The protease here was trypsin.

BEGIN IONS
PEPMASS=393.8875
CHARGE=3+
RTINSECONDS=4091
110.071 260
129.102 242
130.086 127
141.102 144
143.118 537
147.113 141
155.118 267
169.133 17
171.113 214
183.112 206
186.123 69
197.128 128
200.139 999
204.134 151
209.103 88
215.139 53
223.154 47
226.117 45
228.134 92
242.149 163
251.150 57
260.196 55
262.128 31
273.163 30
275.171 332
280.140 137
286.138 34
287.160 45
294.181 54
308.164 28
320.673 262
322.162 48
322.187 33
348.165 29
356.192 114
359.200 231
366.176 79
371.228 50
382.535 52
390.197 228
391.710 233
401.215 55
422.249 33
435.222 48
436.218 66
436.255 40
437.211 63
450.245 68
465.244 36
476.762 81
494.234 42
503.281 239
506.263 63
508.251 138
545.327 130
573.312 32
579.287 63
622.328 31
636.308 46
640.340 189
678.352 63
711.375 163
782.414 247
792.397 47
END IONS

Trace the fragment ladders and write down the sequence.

Since the precursor at m/z 393.8875 has charge 3+, its neutral mass is 1178.641 Da.

y ladder from the C-terminus, baseline water + proton = 19.018:
y1 147.113: +128.095 = K
y2 204.134: +57.021 = G
y3 275.171: +71.037 = A
y4 390.197: +115.026 = D
y5 503.281: +113.084 = L/I
y6 640.340: +137.059 = H
y7 711.375: +71.035 = A
y8 782.414: +71.039 = A
Step from the last y ion to MH+: 397.23 = unidentified residues

These singly charged ions give only part of the sequence: (397.23 Da)AAHLDAGK. L is written for L/I.

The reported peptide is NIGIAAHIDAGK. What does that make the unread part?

The gap of 397.23 is NIGI, calculated 397.233.
Total: 1178.641 Da calculated, 1178.641 Da from the precursor.

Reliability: very high
Fragment matches: Imm-H (110.071), y1-18 (129.102), y1-17 (130.086), internal IG-28 (143.118), y1 (147.113), internal IG (171.113), y2-18 (186.123), a2 (200.139), y2 (204.134), internal AH (209.103), internal HI-28 (223.154), b2 (228.134), internal GIA (242.149), internal HI (251.150), y3 (275.171), internal AAH (280.140), y6^2+ (320.673), internal AHI (322.187), y7^2+ (356.192), internal HID (366.176), y4 (390.197), y8^2+ (391.710), internal AHID (437.211), y10^2+ (476.762), y5 (503.281), y6-18 (622.328), y6 (640.340), y7 (711.375), y8 (782.414)